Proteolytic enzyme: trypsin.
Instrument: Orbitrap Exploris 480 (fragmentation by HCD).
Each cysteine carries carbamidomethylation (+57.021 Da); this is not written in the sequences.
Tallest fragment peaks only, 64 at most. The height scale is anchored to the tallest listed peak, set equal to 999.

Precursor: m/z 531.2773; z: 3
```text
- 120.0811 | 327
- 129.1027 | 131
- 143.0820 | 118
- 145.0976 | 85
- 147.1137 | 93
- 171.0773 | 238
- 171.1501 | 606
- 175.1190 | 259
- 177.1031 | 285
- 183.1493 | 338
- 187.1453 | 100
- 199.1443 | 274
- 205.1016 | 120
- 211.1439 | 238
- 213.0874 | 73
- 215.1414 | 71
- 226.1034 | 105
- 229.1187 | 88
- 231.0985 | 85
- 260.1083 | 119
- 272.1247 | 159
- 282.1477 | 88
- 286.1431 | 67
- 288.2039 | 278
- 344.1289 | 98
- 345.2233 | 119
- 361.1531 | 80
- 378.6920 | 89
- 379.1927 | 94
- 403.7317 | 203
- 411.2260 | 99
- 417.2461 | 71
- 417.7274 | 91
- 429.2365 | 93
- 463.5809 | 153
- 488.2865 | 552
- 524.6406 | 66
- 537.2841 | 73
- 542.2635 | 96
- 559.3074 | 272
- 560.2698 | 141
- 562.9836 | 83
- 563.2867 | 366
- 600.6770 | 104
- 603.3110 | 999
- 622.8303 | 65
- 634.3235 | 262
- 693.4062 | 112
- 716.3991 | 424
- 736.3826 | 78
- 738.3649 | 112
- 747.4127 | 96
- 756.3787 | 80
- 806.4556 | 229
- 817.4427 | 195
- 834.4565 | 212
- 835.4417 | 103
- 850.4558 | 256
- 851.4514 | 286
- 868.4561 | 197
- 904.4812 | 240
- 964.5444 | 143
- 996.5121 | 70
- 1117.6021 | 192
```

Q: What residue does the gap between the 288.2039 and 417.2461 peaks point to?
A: Observed 129.0422, residue mass 129.0426, matched to glutamate (E).

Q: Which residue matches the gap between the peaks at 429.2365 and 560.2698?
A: gap=131.0333; residue=methionine (M); residue mass=131.0405

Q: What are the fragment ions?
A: y1 +R 175.1190 | y2 +I 288.2039 | y3 +E 417.2461 | y4 +A 488.2865 | y5 +D 603.3110 | y6 +L 716.3991 | y7 +T 817.4427 | y8 +S 904.4812 | b2 +VV 199.1443 | b4 +ET 429.2365 | b5 +M 560.2698 | y13-NH3^2 738.3649 | b4-H2O 411.2260 | b5-H2O 542.2635 | a2 171.1501 | int TMQ 361.1531

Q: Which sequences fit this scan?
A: VVETMQSTLDAEIR, 99%

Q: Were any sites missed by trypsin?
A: There are none.

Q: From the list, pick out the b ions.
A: b2, b4 and b5.